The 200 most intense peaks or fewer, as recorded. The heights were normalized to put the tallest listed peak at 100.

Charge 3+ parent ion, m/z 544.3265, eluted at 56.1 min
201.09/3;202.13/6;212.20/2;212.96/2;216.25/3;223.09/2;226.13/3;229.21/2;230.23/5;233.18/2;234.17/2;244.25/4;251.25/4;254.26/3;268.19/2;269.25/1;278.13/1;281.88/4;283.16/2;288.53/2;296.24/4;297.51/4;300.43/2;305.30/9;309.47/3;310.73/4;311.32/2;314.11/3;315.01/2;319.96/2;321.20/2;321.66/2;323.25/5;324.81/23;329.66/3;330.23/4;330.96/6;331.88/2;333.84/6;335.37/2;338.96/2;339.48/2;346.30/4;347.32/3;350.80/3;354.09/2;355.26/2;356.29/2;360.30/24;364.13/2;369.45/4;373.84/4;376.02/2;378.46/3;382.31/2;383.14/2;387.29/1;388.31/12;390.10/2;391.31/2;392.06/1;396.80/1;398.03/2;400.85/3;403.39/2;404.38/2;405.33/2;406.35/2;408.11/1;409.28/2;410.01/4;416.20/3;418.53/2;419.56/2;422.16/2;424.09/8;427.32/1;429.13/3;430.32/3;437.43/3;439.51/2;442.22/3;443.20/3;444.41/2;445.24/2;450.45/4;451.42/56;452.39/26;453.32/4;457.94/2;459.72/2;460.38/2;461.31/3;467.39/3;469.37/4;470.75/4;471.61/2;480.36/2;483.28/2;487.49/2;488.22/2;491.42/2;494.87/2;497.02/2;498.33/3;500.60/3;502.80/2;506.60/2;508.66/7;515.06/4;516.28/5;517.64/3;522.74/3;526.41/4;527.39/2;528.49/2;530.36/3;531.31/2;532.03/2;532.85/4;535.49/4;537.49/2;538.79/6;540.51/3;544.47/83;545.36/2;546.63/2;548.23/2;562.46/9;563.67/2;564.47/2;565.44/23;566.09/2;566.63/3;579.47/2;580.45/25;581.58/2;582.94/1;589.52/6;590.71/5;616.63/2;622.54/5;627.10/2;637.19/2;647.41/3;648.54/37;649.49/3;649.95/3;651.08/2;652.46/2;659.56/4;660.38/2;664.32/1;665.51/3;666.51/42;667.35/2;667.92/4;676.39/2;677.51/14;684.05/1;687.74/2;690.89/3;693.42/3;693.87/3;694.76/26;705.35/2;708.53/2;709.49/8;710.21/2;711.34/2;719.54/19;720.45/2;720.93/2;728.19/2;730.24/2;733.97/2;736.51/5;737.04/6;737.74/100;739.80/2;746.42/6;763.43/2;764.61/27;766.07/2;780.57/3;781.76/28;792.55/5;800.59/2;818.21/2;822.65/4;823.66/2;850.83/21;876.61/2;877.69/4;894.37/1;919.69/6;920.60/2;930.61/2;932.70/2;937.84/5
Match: [TMTpro]-FLTALSNEK[TMTpro]
Estimated probability: 0.99
Runners-up: none
Formula: C62[13C]14H125N13[15N]4O21
Precursor error: -0.6 ppm
Backbone bonds with an ion: 7 of 8
Ion assignments: 360.30 (b4-H2O++), 451.42 (y1), 562.46 (y2-H2O), 565.44 (b2), 580.45 (y2), 581.58 (y2 M+1), 648.54 (b3-H2O), 649.49 (b3-H2O M+1), 666.51 (b3), 667.35 (b3 M+1), 677.51 (y3-NH3), 694.76 (y3), 719.54 (b4-H2O), 720.45 (b4-H2O M+1), 737.74 (b4), 781.76 (y4), 850.83 (b5)

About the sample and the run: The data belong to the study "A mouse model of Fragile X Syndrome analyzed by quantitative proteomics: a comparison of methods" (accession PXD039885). The biological source of the sample is Mus musculus. Cleavage enzyme: trypsin. Fragmentation: HCD; instrument: Orbitrap Eclipse. MS2 resolution: low (0.5 m/z tolerance).